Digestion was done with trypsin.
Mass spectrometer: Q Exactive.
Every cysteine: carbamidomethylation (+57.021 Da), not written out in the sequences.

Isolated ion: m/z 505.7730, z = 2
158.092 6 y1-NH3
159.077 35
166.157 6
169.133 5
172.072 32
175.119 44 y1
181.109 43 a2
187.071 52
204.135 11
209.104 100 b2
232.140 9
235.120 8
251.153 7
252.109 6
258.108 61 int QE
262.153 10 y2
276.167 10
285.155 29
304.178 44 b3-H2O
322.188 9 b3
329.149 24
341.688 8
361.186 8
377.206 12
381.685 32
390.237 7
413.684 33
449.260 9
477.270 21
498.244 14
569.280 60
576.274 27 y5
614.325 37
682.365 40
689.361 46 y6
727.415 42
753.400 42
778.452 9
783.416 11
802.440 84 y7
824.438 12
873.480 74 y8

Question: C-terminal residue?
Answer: Arginine, symbol R.

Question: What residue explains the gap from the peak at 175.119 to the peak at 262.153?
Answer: Taking the difference yields 87.034, in agreement with serine (S), residue mass 87.032.

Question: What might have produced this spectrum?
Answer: HALLGQESR [99%]
Probable second peptide in the scan: NGIIHSSVGK/2 at m/z 506.28, with b2 172.072, y2 204.135, b3 285.155, y4 390.237, y5 477.270, y6 614.325, y7 727.415